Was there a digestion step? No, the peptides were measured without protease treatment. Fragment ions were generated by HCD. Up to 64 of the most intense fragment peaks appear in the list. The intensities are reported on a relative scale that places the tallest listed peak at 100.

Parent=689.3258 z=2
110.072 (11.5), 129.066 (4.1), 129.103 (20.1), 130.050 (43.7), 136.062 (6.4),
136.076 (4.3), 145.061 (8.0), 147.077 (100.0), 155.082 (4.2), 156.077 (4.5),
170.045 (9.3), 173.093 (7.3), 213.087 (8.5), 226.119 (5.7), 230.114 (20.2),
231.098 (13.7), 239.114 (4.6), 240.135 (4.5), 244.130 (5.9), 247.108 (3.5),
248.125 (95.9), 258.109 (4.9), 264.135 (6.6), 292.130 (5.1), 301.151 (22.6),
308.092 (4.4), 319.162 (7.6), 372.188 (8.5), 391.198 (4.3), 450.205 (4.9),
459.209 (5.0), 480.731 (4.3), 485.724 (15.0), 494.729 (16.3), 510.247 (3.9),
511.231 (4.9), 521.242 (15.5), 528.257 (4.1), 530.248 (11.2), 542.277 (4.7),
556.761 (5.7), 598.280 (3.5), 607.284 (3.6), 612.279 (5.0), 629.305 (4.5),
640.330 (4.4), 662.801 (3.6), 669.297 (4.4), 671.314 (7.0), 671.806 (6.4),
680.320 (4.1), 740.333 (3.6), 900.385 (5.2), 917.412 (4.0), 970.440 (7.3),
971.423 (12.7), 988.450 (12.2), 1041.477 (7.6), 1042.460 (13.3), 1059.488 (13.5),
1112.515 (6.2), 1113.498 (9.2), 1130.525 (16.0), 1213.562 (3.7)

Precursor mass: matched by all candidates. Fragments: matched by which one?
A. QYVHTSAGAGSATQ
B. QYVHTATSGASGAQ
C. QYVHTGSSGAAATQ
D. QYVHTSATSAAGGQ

Choose C, QYVHTGSSGAAATQ. In terms of matched b and y ions, the counts are 10 for A, 5 for B, 14 for C and 5 for D.

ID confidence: firm, 99%
Peaks accounted for:
147.077  y1
248.125  y2
130.050  y1-NH3
301.151  y3-H2O
230.114  y2-H2O
494.729  b10^2
1130.525  b12
521.242  b11-H2O^2
485.724  b10-H2O^2
231.098  y2-NH3
1059.488  b11
1042.460  b11-NH3
971.423  b10-NH3
988.450  b10
110.072  imm H
530.248  b11^2
1113.498  b12-NH3
372.188  y4-H2O
145.061  internal GS
319.162  y3
1041.477  b11-H2O
173.093  internal AT
970.440  b10-H2O
264.135  a2
1112.515  b12-H2O
244.130  internal AAT
556.761  b12-H2O^2
226.119  internal AAT-H2O
900.385  b9-NH3
292.130  b2
459.209  b9^2
612.279  b5-NH3
511.231  b4-NH3
450.205  b9-H2O^2
239.114  internal HT
629.305  b5
669.297  b6-NH3
136.076  imm Y
391.198  b3
155.082  internal AT-H2O
129.066  y1-H2O
680.320  precursor-H2O^2
528.257  b4
917.412  b9
510.247  b4-H2O
1213.562  b13-H2O
607.284  b13-H2O^2